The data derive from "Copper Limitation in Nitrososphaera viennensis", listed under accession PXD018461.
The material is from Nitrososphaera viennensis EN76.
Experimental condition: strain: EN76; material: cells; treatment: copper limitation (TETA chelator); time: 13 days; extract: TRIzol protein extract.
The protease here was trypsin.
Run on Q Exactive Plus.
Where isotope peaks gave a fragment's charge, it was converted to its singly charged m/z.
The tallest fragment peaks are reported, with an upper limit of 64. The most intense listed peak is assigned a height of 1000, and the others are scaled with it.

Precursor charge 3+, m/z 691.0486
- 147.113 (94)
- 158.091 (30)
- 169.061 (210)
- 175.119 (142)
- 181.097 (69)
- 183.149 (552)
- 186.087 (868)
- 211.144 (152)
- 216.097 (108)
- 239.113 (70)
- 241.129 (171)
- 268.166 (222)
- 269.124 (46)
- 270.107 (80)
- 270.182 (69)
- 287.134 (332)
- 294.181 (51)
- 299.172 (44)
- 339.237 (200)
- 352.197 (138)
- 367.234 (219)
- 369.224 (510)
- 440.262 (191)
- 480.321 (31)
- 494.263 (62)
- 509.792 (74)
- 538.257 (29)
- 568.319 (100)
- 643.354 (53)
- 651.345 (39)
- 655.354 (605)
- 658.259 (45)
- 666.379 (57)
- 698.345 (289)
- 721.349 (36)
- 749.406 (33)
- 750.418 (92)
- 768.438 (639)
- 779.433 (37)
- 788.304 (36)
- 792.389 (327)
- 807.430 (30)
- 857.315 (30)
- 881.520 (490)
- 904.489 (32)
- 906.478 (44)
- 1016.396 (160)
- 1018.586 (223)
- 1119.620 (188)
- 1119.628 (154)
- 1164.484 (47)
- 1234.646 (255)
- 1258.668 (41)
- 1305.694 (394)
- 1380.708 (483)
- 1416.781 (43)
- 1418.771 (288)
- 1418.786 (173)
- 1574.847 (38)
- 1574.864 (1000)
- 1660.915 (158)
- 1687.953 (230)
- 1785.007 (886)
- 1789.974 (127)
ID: ANTPIGVLADTHLLSQAPPR, 99%
PTMs: none
Molecular formula: C91H151N27O28
Calculated mass: 2070.1222 Da
Error: +0.9 ppm
Share of listed intensity explained: 75%
Backbone bonds with an ion: 16 of 19
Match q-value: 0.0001
Precursor neutral mass: 2070.124 Da
Stretches of unproven order: A1-N2, G6-V7
Ion assignments: 175.119 y1, 369.224 y3, 440.262 y4, 568.319 y5, 655.354 y6, 768.438 y7, 881.520 y8, 1018.586 y9, 509.792 y9^2, 1119.628 y10, 1234.646 y11, 1305.694 y12, 1418.771 y13, 1574.864 y15, 1687.953 y16, 1785.007 y17, 186.087 b2, 287.134 b3, 1416.781 b14, 352.197 y3-17, 750.418 y7-18, 779.433 y15-17^2, 169.061 b2-17, 269.124 b3-18, 270.107 b3-17, 643.354 b13-18^2, 807.430 b16-18^2, 158.091 a2, 183.149 int. PI-28, 211.144 int. PI, 216.097 int. NT, 239.113 int. TH, 268.166 int. PIG, 270.182 int. IGV, 367.234 int. PIGV, 480.321 int. PIGVL